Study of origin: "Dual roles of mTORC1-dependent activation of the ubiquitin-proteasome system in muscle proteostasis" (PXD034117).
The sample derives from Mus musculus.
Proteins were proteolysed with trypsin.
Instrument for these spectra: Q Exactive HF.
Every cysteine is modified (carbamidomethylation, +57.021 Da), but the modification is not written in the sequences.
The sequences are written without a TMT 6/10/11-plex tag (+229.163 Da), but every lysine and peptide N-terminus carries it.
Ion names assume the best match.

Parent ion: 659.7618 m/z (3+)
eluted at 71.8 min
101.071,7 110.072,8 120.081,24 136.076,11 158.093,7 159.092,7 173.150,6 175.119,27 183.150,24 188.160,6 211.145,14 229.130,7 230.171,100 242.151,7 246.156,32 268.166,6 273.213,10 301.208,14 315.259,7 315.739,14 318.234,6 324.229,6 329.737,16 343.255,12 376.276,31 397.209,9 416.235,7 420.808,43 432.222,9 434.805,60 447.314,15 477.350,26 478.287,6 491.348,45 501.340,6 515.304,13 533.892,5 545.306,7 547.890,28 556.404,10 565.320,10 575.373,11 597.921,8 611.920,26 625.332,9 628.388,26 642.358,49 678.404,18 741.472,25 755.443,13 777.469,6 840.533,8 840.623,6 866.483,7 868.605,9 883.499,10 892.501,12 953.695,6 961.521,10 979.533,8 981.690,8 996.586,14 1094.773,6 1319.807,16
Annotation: 230.171 intact tag | 434.805 b4(2+) | 642.358 y6 | 491.348 b5(2+) | 246.156 y2 | 547.890 b6(2+) | 175.119 y1 | 611.920 b7(2+) | 183.150 PL-CO internal | 329.737 b2(2+) | 1319.807 y12 | 211.145 PL internal | 301.208 b1 | 996.586 y9 | 755.443 y7 | 273.213 a1 | 883.499 y8 | 432.222 y4 | 868.605 b4 | 397.209 PIGE internal | 625.332 y6-NH3 | 981.690 b5 | 866.483 y8-NH3 | 101.071 imm(Q) | 229.130 y2-NH3 | 545.306 y5 | 242.151 LQ internal | 158.093 y1-NH3 | 268.166 PIG internal | 324.229 PLI internal | 1094.773 b6 | 953.695 a5
Shortlist: {"AKPLILQLPIGEAR": 0.99}
Theoretical neutral mass: 1976.2552 Da | Bond coverage: 11 of 13 | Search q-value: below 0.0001 | Source protein: Ribosome-releasing factor 2, mitochondrial (Gfm2, Q8R2Q4) | Protein's organism: Mus musculus | Residues whose order the peaks leave open: P3-L4, G11-E12